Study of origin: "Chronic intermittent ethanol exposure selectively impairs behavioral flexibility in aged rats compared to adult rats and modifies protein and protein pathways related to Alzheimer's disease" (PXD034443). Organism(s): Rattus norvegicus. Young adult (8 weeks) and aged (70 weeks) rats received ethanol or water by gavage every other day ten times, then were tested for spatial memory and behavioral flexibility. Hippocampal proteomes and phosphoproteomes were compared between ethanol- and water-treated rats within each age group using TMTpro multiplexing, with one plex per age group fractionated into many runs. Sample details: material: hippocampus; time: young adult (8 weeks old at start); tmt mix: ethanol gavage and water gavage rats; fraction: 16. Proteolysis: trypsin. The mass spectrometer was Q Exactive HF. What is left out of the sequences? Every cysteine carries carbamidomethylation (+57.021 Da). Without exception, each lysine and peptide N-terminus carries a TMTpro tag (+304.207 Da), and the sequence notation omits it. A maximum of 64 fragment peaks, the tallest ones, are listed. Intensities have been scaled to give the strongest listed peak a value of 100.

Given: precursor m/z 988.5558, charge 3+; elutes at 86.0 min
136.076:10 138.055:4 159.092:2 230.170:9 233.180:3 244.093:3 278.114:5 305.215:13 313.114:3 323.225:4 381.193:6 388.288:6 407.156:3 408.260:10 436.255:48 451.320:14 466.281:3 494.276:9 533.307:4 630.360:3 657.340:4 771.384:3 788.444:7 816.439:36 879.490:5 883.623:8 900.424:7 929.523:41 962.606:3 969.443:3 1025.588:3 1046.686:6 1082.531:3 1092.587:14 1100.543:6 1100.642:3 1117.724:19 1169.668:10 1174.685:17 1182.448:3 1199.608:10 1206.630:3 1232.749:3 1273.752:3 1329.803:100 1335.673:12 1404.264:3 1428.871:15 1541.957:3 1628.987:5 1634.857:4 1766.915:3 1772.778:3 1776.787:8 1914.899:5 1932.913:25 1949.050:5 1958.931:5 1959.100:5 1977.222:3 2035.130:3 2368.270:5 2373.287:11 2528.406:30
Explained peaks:
- y1 +K, 451.320
- y2 +K, 883.623
- y3 +Y, 1046.686
- y4 +A, 1117.724
- y5 +D, 1232.749
- y6 +P, 1329.803
- y7 +V, 1428.871
- y8 +L, 1541.957
- y9 +S, 1628.987
- y12 +YNE, 2035.130
- y16, 2528.406
- b1 +M, 436.255
- b2 +P, 533.307
- b3 +P, 630.360
- b4 +W, 816.439
- b5 +I, 929.523
- b6 +Y, 1092.587
- b7 +N, 1206.630
- b8 +E, 1335.673
- b11 +SLV, 1634.857
- a1, 408.260
- a4, 788.444
- int. NE, 244.093
- int. YN, 278.114
- int. PPW, 381.193
- int. YNE, 407.156
- int. PPWI, 494.276
- int. PPWIY, 657.340
- int. PPWIYN, 771.384
- int. PDAYK, 879.490
- imm. Y, 136.076
- imm. W, 159.092
- tag ion, 305.215
Assignment: MPPWIYNESLVPDAYKK - very strong
Calculated monoisotopic mass: 2962.6448 Da
Precursor mass error: +0.3 ppm
Intensity explained: 71%
Protein match: Synergin gamma (Synrg, Q9JKC9)
Position in protein: 387-403
Organism: Rattus norvegicus
Precursor neutral mass: 2962.646 Da